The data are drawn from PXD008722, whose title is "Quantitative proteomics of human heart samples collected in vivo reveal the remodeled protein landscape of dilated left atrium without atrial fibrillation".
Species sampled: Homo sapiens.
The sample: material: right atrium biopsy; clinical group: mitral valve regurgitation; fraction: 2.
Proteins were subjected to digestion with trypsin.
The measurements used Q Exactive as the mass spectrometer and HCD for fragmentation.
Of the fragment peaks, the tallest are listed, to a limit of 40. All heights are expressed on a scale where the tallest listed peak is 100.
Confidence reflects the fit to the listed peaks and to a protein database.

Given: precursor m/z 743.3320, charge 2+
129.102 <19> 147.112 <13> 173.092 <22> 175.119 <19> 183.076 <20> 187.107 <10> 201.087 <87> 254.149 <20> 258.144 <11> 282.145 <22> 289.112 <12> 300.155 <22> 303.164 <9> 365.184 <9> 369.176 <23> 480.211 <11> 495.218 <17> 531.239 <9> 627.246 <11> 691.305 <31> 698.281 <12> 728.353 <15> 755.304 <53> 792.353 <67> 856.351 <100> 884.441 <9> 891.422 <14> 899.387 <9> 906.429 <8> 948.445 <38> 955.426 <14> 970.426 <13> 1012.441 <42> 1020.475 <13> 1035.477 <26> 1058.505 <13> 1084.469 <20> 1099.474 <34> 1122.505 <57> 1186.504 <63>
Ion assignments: 147.112 = y1 +K, 899.387 = y7, 970.426 = y8 +A, 1084.469 = y9 +N, 289.112 = b3 +SSN, 129.102 = y1-H2O, 258.144 = y2-H2O, 906.429 = y8-CH4SO, 1020.475 = y9-CH4SO, 691.305 = y12-NH3^2+
Call: SSNLNANM(+15.99)YQAEK [probable]
Modifications: oxidation on M8 | Molecular formula: C60H96N18O24S | Mass error: -4.8 ppm | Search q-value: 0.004 | Species: Homo sapiens | Precursor neutral mass: 1484.649 Da | Order not fixed by the main ion series: S1-N3, N7-E12